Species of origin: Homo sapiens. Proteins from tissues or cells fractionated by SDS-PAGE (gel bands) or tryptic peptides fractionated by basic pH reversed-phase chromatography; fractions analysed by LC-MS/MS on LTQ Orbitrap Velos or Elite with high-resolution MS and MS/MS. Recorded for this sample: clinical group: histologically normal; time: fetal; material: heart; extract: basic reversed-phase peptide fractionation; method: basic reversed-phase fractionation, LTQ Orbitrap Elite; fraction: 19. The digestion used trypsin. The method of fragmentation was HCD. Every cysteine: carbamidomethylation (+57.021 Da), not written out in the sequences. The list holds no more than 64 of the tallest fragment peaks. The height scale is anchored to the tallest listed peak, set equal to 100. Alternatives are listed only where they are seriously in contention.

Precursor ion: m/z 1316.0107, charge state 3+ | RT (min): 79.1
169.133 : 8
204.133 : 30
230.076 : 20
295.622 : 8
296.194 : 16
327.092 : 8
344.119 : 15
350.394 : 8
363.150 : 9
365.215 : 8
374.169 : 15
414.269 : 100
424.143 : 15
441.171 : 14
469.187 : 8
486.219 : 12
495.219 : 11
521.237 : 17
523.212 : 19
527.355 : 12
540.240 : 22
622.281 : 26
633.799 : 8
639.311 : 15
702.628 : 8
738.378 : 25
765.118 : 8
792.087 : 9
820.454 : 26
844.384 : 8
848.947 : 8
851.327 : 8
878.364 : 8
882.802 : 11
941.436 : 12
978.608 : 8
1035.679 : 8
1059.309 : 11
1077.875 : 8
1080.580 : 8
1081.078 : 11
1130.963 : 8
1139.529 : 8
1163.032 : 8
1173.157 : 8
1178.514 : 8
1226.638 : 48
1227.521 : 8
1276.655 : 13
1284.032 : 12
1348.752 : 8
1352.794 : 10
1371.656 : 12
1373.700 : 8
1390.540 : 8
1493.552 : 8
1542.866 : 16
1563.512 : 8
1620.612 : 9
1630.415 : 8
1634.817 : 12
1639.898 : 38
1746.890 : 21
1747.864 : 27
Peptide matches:
1) DNNPVVVLENELMYGVPFEFPPEAQSKDFLIPIGK (90%)
PTMs: none; Theoretical neutral mass: 3944.9910 Da; From protein: Pyruvate dehydrogenase E1 component subunit beta, mitochondrial (PDHB, P11177)
Fragment assignments:
169.133 : 8 "?"
204.133 : 30 "y2"
230.076 : 20 "b2"
295.622 : 8 "?"
296.194 : 16 "int PVV"
327.092 : 8 "b3-NH3"
344.119 : 15 "b3"
350.394 : 8 "?"
363.150 : 9 "?"
365.215 : 8 "?"
374.169 : 15 "int PFE"
414.269 : 100 "y4"
424.143 : 15 "b4-NH3"
441.171 : 14 "b4"
469.187 : 8 "?"
486.219 : 12 "int LENE"
495.219 : 11 "?"
521.237 : 17 "int PFEF"
523.212 : 19 "b5-NH3"
527.355 : 12 "y5"
540.240 : 22 "b5"
622.281 : 26 "b6-NH3"
633.799 : 8 "?"
639.311 : 15 "b6"
702.628 : 8 "?"
738.378 : 25 "b7"
765.118 : 8 "?"
792.087 : 9 "?"
820.454 : 26 "y15(2+)"
844.384 : 8 "?"
848.947 : 8 "?"
851.327 : 8 "?"
878.364 : 8 "?"
882.802 : 11 "?"
941.436 : 12 "?"
978.608 : 8 "?"
1035.679 : 8 "?"
1059.309 : 11 "?"
1077.875 : 8 "?"
1080.580 : 8 "y19(2+)"
1081.078 : 11 "y19(2+) M+1"
1130.963 : 8 "?"
1139.529 : 8 "?"
1163.032 : 8 "?"
1173.157 : 8 "?"
1178.514 : 8 "?"
1226.638 : 48 "?"
1227.521 : 8 "?"
1276.655 : 13 "?"
1284.032 : 12 "?"
1348.752 : 8 "?"
1352.794 : 10 "?"
1371.656 : 12 "?"
1373.700 : 8 "?"
1390.540 : 8 "?"
1493.552 : 8 "?"
1542.866 : 16 "y14"
1563.512 : 8 "?"
1620.612 : 9 "?"
1630.415 : 8 "?"
1634.817 : 12 "?"
1639.898 : 38 "y15"
1746.890 : 21 "?"
1747.864 : 27 "?"